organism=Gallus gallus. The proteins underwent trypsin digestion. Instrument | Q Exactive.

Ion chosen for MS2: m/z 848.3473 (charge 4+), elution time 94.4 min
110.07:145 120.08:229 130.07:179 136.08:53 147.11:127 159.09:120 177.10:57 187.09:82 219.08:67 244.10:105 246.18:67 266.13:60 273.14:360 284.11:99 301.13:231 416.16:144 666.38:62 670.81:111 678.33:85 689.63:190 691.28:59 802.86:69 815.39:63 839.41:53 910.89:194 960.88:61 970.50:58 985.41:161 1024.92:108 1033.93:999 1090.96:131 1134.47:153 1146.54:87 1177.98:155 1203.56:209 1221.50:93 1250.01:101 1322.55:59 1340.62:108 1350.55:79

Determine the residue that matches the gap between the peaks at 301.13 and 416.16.
The peaks are 115.03 apart, matching aspartate (D) with residue mass 115.03.

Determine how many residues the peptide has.
Residues: 32.

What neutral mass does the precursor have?
The expression (m/z − 1.00728) × 4 evaluates to 3389.360 Da.

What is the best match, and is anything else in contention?
NWDAGFGGSGSSSNPC(+45.99)SETYHGPYAHSESEVK - 99%

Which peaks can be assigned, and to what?
ion	m/z
imm. H	110.07
imm. F	120.08
imm. Y	136.08
imm. W	159.09
y2	246.18
a2	273.14
b2	301.13
b3	416.16
y12²⁺	670.81
y6	678.33
y18³⁺	689.63
b6	691.28
y14²⁺	802.86
y7	815.39
y17²⁺	985.41
y18-H2O²⁺	1024.92
y18²⁺	1033.93
y19²⁺	1090.96
y20²⁺	1134.47
y10	1146.54
y21²⁺	1177.98
y11	1203.56
y22²⁺	1221.50
y23²⁺	1250.01
y12	1340.62
y26²⁺	1350.55

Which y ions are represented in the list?
y2, y6, y7, y10, y11, y12, y14, y17, y18, y19, y20, y21, y22, y23 and y26.

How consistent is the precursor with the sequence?
The computed m/z is 848.3479; the error is therefore -0.7 ppm.

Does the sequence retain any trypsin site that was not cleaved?
No missed sites.

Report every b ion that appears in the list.
b2, b3 and b6.